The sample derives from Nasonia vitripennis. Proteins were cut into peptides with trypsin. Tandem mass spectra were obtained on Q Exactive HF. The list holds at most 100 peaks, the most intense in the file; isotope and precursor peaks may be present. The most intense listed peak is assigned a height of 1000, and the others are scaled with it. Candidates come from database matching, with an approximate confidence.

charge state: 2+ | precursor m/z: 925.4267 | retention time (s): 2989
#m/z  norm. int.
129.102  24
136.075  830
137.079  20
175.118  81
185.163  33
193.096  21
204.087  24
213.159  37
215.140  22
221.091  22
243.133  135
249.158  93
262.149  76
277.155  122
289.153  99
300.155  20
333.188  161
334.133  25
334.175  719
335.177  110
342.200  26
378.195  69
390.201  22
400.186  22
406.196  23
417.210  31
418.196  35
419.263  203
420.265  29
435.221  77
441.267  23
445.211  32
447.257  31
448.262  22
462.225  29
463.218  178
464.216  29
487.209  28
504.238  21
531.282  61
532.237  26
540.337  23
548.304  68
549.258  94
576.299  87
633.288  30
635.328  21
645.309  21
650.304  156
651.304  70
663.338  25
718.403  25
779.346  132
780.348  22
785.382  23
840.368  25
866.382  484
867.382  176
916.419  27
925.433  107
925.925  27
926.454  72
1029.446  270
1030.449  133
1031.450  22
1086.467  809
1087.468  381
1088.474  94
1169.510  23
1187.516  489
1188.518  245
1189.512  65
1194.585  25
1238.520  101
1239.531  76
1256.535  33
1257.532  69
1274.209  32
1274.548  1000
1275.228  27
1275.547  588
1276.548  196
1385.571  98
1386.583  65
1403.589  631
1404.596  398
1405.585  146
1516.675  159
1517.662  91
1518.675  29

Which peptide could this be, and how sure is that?
LGYLESTGYSETSEASR
Certainty: high

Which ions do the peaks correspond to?
y(12) 1274.548, Y immonium 136.075, y(10) 1086.467, b(3) 334.175, y(13) 1403.589, y(12) isotope 1275.547, y(11) 1187.516, y(8) 866.382, y(13) isotope 1404.596, y(10) isotope 1087.468, y(9) 1029.446, y(11) isotope 1188.518, a(4) 419.263, y(12) 2nd isotope 1276.548, internal GYLE 463.218, y(8) isotope 867.382, y(3) 333.188, y(14) 1516.675, y(6) 650.304, internal LE 243.133, y(9) isotope 1030.449, y(7) 779.346, internal YL 277.155, b(3) isotope 335.177, y(13)-H2O 1385.571, y(5) 549.258, y(10) 2nd isotope 1088.474, internal YL-CO 249.158, b(5) 576.299, y(1) 175.118, y(2) 262.149, y(6) isotope 651.304, y(12)-NH3 1257.532, a(5) 548.304, y(13)-H2O isotope 1386.583, y(11) 2nd isotope 1189.512, y(12)-H2O 1256.535, y(4)-NH3 445.211, b(4) 447.257, y(6)-NH3 633.288, y(4) 462.225, a(4) isotope 420.265, prec-H2O^2 916.419, y(5)-NH3 532.237, b(6) 663.338, y(15)^2 840.368, y(11)-H2O 1169.510, internal YLE 406.196, y(7) isotope 780.348, internal GY 221.091, y(9) 2nd isotope 1031.450, internal LE-CO 215.140, internal GY-CO 193.096, Y immonium isotope 137.079

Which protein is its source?
Cytochrome P450 (A0A7M7HBD9), residues 304 to 320 (shared; other genes: 1).